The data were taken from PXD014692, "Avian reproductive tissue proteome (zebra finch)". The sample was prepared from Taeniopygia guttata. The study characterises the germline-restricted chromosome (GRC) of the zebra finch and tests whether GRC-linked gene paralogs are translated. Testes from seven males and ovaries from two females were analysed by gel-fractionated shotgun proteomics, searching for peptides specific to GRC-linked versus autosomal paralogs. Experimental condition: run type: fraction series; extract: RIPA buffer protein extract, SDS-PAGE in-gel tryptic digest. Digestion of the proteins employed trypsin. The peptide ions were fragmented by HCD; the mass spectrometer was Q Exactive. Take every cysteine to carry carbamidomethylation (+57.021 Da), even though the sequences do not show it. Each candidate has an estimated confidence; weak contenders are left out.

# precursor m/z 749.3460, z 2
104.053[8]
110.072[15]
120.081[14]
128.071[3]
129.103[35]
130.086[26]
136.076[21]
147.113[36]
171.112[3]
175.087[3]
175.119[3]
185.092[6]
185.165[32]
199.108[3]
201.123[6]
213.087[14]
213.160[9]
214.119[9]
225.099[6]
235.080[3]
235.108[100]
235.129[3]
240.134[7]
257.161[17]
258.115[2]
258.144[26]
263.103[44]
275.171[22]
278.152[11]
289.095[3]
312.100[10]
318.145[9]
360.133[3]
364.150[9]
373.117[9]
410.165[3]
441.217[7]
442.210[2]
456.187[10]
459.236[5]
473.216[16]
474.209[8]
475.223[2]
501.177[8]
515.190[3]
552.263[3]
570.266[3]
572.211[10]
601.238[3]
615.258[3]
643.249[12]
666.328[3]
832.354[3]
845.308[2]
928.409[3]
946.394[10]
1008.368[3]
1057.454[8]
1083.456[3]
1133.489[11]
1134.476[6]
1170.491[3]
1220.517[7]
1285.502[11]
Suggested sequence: LVDSHNFDEYMK, probability 90%
Mods: none
Chemical formula: C66H96N16O22S
Mass error: +11.3 ppm
Share of listed intensity explained: 40%
Cleavages seen: 9 of 11
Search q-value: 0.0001
Source protein: Fatty acid binding protein 7 (FABP7, H0ZNK7)
Residues: 11-22
Organism: Taeniopygia guttata
Neutral mass: 1496.677 Da
Assignments: 147.113 is y1 | 278.152 is y2 | 441.217 is y3 | 570.266 is y4 | 832.354 is y6 | 946.394 is y7 | 1083.456 is y8 | 1170.491 is y9 | 1285.502 is y10 | 643.249 is y10^2 | 213.160 is b2 | 666.328 is b6 | 928.409 is b8 | 1057.454 is b9 | 1220.517 is b10 | 129.103 is y1-18 | 130.086 is y1-17 | 185.165 is a2 | 104.053 is M immonium | 110.072 is H immonium | 120.081 is F immonium | 136.076 is Y immonium